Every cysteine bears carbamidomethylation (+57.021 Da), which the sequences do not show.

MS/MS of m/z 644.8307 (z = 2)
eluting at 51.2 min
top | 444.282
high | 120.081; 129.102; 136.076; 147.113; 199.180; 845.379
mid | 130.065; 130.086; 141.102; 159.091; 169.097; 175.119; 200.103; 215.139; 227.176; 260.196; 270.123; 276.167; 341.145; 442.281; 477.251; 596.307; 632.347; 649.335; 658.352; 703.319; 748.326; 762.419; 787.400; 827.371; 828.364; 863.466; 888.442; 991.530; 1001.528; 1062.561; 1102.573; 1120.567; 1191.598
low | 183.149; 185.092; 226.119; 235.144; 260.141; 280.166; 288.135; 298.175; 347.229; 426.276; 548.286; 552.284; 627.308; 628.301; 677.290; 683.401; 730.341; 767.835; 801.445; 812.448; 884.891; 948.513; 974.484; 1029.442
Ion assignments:
| m/z | ion |
|---|---|
| 147.113 | y1 |
| 260.196 | y2 |
| 347.229 | y3 |
| 444.282 | y4 |
| 801.445 | y7 |
| 948.513 | y8 |
| 1120.567 | y10 |
| 1191.598 | y11 |
| 596.307 | y11^2 |
| 169.097 | b2 |
| 226.119 | b3 |
| 341.145 | b4 |
| 845.379 | b8 |
| 129.102 | y1-H2O |
| 130.086 | y1-NH3 |
| 426.276 | y4-H2O |
| 827.371 | b8-H2O |
| 141.102 | a2 |
| 185.092 | PS internal |
| 280.166 | PSI-H2O internal |
| 298.175 | PSI internal |
| 120.081 | immonium F |
Match: PAGDFNKDPSIK
Assignment confidence: confident
Modified residues: none; Molecular formula: C57H89N15O19; Calculated mass: 1287.6459 Da; Explained intensity: 44%; Organism: Dicentrarchus labrax; Neutral mass: 1287.647 Da; Stretches of unproven order: N6-D8

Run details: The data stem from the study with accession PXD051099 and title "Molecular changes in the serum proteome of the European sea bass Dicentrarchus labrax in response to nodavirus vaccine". The sample was sourced from Dicentrarchus labrax. Recorded for this sample: material: blood serum. The digest was prepared with trypsin. Measured on Orbitrap Exploris 480.